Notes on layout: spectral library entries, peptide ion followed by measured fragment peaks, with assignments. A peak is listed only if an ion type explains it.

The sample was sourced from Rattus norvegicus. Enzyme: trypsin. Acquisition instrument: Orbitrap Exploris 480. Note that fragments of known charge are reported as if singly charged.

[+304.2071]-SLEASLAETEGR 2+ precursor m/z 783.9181
#1 112.09/3 immonium R-NH3
#2 158.09/3 y1-NH3
#3 175.12/7 y1
#4 232.14/12 y2
#5 305.21/2 cleaved tag
#6 392.24/7 b1
#7 462.23/6 y4
#8 477.33/2 a2
#9 505.33/1 b2
#10 591.27/3 y5
#11 634.37/4 b3
#12 705.41/1 b4
#13 774.43/2 b5-H2O
#14 774.90/2 p-H2O²⁺
#15 775.39/1 y7
#16 792.44/5 b5
#17 862.42/1 y8
#18 905.52/2 b6
#19 933.46/9 y9
#20 976.56/2 b7
#21 1062.51/3 y10
#22 1175.59/4 y11
#23 1566.82/100 p
Match confidence: confident

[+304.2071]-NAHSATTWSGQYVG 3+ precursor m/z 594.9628
#1 110.07/19 immonium H
#2 136.08/100 immonium Y
#3 159.09/13 immonium W
#4 175.11/15 y2
#5 384.21/5 b5-H2O²⁺
#6 393.21/9 b5²⁺
#7 419.26/7 b1
#8 434.73/11 b6-H2O²⁺
#9 485.26/17 b7-H2O²⁺
#10 490.29/14 b2
#11 627.35/19 b3
#12 714.38/17 b4
#13 785.42/6 b5
#14 886.47/15 b6
#15 987.52/23 b7
#16 1242.62/16 b9-H2O
Match confidence: confident

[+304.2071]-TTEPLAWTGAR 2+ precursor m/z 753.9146
#1 158.09/3 y1-NH3
#2 159.09/10 immonium W
#3 175.12/11 y1
#4 282.18/5 internal PLA
#5 286.15/4 y3-NH3
#6 387.20/4 y4-NH3
#7 404.22/3 y4
#8 406.26/4 b1
#9 590.30/4 y5
#10 636.35/16 b3
#11 661.34/5 y6
#12 846.49/4 b5
#13 871.47/34 y8
#14 917.52/13 b6
#15 1000.52/4 y9
#16 1101.57/8 y10
#17 1506.82/100 p
Match confidence: confident

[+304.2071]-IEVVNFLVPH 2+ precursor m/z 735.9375
#1 110.07/26 immonium H
#2 120.08/56 immonium F
#3 156.08/92 y1
#4 235.12/79 y2-H2O
#5 253.13/100 y2
#6 418.30/14 b1
#7 547.34/33 b2
#8 646.41/51 b3
#9 745.48/53 b4
#10 859.52/83 b5
#11 978.59/12 a6
#12 1006.59/20 b6
#13 1119.67/18 b7
Match confidence: confident